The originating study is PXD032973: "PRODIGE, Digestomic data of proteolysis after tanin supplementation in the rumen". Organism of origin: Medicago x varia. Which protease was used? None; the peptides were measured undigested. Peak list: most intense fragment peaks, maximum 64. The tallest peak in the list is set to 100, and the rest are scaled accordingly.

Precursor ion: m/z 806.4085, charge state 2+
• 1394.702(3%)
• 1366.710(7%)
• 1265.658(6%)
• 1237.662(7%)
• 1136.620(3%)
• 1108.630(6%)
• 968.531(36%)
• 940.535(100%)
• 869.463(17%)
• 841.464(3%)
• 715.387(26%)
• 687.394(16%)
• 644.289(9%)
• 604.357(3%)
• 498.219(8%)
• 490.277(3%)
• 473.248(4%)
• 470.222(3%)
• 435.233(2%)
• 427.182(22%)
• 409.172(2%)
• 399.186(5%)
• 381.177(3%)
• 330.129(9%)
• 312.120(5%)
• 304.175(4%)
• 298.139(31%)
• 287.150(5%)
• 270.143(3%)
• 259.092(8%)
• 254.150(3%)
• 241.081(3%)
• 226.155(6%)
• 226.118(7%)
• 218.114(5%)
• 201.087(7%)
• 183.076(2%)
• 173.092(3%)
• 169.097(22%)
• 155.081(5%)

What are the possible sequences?
FRVSPQPGVPAEEAGA, probability 0.99

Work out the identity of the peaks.
mz,ion
218.114,y3
254.150,int. PGV
287.150,b2-NH3
298.139,int. PAE
304.175,b2
312.120,int. AEE-H2O
330.129,int. AEE
427.182,int. PAEE
435.233,b8++
473.248,b4-NH3
490.277,b4
498.219,int. PAEEA
644.289,y7
687.394,a6
715.387,b6
841.464,a8
869.463,b8
940.535,a9
968.531,b9
1108.630,a11
1136.620,b11
1237.662,a12
1265.658,b12
1366.710,a13
1394.702,b13

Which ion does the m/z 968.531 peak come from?
The peak at m/z 968.531 is assigned to b9, which represents the first 9 residues (FRVSPQPGV), charge 1+.